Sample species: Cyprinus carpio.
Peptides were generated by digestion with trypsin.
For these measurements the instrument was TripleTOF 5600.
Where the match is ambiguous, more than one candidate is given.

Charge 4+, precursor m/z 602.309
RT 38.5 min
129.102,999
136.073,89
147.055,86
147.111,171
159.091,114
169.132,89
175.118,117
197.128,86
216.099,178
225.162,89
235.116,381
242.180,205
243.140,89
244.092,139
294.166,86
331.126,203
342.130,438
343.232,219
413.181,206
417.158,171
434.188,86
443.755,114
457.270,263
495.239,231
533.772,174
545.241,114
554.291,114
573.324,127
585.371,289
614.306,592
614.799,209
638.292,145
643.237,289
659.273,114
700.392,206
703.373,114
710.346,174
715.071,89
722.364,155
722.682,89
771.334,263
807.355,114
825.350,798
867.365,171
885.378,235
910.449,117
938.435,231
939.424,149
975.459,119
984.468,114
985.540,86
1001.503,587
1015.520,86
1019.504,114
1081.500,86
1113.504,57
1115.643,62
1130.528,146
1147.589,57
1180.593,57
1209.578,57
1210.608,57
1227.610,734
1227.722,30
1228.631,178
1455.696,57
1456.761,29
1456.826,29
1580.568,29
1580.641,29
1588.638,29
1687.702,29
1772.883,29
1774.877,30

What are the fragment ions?
y1+ 147.111, y3+ 343.232, y4+ 457.270, y5+ 585.371, y6+ 700.392, y8+ 1001.503, y9+ 1130.528, y10+ 1227.610, y10++ 614.306, y12+ 1455.696, b2+ 242.180, b5+++ 197.128, b9++ 533.772, b12++ 703.373, b16++ 975.459, y1-H2O+ 129.102, y8-NH3+ 984.468, y9-NH3+ 1113.504, y10-H2O+ 1209.578, b2-NH3+ 225.162, int(SQD) 331.126, int(PED) 342.130, int(PHLM[+15.9949]) 495.239, imm. W 159.091

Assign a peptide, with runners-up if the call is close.
LKPHLM[+15.9949]SQDIPEDWDKNPVK (prob. 99%)

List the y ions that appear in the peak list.
y1, y3, y4, y5, y6, y8, y9, y10 and y12.

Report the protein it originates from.
Protein disulfide-isomerase (LOC109081070, A0A8C1N0N3), residues 346 to 365; number of other genes with the same peptide: 6.